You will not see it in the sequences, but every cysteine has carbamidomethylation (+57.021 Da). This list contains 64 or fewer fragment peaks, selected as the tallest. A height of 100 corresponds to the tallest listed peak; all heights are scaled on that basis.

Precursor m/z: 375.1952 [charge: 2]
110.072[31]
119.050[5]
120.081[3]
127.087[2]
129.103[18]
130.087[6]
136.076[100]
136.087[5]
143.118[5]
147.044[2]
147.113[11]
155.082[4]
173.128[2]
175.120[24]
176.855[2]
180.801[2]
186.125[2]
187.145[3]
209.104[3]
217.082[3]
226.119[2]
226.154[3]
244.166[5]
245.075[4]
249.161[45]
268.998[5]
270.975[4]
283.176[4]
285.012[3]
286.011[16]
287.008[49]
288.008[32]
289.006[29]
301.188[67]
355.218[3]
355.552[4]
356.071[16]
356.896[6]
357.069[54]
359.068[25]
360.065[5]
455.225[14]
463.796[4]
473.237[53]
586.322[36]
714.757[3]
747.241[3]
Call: YLGDGPK (prob. 90%)
Modifications: none | Chemical formula: C34H52N8O11 | Theoretical neutral mass: 748.3756 Da | Intensity explained: 51%
Annotation: 147.113 is y1, 244.166 is y2, 301.188 is y3, 473.237 is y5, 586.322 is y6, 129.103 is y1-H2O, 130.087 is y1-NH3, 226.154 is y2-H2O, 283.176 is y3-H2O, 455.225 is y5-H2O, 249.161 is a2, 127.087 is internal GP-CO, 155.082 is internal GP, 136.076 is imm. Y

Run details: The biological source of the sample is Homo sapiens. For digestion, trypsin was used. The fragments were produced by HCD.